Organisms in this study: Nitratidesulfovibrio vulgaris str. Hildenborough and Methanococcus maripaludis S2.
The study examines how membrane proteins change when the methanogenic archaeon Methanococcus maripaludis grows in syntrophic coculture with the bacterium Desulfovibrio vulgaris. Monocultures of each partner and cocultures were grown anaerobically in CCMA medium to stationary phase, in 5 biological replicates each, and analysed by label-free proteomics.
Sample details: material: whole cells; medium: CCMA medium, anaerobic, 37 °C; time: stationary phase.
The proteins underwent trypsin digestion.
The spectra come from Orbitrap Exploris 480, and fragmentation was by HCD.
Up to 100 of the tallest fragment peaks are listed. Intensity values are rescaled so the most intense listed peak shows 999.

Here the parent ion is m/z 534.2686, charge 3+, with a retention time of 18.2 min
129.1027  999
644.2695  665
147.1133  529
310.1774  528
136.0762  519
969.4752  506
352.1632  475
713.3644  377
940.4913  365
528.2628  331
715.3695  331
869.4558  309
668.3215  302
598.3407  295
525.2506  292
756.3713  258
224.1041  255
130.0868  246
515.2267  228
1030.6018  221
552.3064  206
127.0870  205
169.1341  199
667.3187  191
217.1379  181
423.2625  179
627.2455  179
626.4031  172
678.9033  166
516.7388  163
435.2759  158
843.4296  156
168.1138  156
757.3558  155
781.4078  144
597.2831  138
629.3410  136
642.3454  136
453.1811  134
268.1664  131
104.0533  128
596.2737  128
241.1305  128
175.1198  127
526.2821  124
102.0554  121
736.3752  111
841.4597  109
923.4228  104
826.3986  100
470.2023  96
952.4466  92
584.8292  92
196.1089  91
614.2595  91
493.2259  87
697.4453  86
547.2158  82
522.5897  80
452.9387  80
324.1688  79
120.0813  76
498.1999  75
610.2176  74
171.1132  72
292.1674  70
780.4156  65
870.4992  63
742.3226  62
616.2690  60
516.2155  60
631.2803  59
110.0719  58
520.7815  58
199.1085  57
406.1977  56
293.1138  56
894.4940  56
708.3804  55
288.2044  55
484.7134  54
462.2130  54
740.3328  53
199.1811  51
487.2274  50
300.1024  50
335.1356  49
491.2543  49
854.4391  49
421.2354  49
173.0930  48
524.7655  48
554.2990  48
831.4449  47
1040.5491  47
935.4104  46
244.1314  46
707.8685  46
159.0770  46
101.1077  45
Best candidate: EGMDKAQKDYFLR
How sure: 99%
Next best: none close
Modifications: none
Error: +7.8 ppm
Intensity explained: 21%
Bond coverage: 11 of 12
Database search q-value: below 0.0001
Protein's organism: Nitratidesulfovibrio vulgaris
Stretches of unproven order: A6-Q7
Peak identities: Y immonium (136.08), y5 (713.36), precursor-H2O+++ (528.26), y4 (598.34), y3 (435.28), y10++ (642.35), M immonium (104.05), y1 (175.12), a1 (102.06), y12++ (736.38), y6 (841.46), y9++ (584.83), b6-H2O (614.26), b9-H2O++ (493.23), F immonium (120.08), b7-H2O (742.32), y8++ (520.78), y2 (288.20), b3-H2O (300.10), y12+++ (491.25), y6++ (421.24), y8 (1040.55), y11++ (707.87), a2 (159.08), K immonium (101.11)